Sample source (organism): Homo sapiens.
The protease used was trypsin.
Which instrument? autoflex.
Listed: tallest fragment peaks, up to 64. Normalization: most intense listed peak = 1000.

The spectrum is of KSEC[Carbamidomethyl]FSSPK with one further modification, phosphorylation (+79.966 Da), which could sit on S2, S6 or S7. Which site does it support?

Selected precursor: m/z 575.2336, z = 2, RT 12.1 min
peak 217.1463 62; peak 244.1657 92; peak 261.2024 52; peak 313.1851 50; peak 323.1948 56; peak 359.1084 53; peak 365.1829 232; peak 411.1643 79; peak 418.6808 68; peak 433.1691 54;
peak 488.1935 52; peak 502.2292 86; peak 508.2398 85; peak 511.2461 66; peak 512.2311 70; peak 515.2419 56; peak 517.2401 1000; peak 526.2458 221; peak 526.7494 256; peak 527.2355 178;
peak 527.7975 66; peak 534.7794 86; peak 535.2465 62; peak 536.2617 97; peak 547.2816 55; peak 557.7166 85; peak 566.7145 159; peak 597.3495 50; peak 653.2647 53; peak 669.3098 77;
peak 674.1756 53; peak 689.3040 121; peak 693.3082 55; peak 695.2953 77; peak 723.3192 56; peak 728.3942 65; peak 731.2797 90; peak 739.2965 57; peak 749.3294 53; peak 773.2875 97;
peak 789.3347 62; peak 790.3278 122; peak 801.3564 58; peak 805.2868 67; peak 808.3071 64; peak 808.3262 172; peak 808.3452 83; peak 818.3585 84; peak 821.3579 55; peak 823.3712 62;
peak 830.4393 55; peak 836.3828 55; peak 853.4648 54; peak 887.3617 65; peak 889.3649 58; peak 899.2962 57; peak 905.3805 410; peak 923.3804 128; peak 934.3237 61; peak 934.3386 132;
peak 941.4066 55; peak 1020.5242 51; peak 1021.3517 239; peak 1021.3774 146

So it is S7: KSEC[Carbamidomethyl]FSS[Phospho]PK. y3+ at 411.1643 and b6+ at 739.2965 can be matched with the modification on S7, but not with it on S6. With the modification on S7 there is a fit to y3+ at 411.1643, y6+ at 805.2868 and y7+ at 934.3386; with it on S2 there is not.

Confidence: very high
Annotated peaks:
905.3805 b8-H3PO4+
526.7494 precursor-H3PO4++ M+1
526.2458 precursor-H3PO4++
808.3262 b7-H3PO4+
566.7145 precursor-NH3++
1021.3774 y8+
934.3386 y7+
923.3804 y8-H3PO4+
244.1657 y2+
411.1643 y3+
418.6808 y7-H3PO4++
805.2868 y6+
739.2965 b6+
547.2816 y5-H3PO4+
313.1851 y3-H3PO4+